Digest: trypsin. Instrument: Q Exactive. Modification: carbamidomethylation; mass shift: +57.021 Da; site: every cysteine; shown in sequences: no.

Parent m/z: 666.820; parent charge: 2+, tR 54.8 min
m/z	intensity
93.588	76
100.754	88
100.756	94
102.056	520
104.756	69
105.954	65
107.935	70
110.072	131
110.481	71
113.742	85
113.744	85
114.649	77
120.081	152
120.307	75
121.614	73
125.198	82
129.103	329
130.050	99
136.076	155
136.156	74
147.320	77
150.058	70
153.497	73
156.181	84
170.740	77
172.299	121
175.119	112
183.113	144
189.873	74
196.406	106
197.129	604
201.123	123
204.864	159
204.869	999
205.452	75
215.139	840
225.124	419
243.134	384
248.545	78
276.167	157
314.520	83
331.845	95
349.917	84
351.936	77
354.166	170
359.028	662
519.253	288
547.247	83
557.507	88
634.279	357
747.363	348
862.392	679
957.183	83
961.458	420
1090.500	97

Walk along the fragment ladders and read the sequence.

The neutral mass of the precursor (m/z 666.820, 2+) is 1331.625 Da.

y series (read from the C-terminus; start 19.018, water plus a proton):
y1 175.119: +156.101 = R
y2 276.167: +101.048 = T
y4 519.253: +243.086 = possibly D + Q, or E + N, or G + W (order not shown)
y5 634.279: +115.026 = D
y6 747.363: +113.084 = L/I
y7 862.392: +115.029 = D
y8 961.458: +99.066 = V
y9 1090.500: +129.042 = E
Whole peptide (MH+) minus the last y ion: 242.13 = possibly E + L/I, or K + N (order not shown)

The steps fix {242.13}EVDLD{243.086}TR, where a mass stands for residues that they leave open. Read L as L or I.

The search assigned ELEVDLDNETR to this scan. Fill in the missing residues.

242.13 = EL (calculated 242.127)
243.086 = NE (calculated 243.086)
Whole peptide: calculated 1331.620 Da, measured 1331.625.

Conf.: very high, 99%
Peak assignments: 102.056 -> a1, 175.119 -> y1, 215.139 -> a2, 225.124 -> b2-H2O, 243.134 -> b2, 276.167 -> y2, 354.166 -> b3-H2O, 519.253 -> y4, 634.279 -> y5, 747.363 -> y6, 862.392 -> y7, 961.458 -> y8, 1090.500 -> y9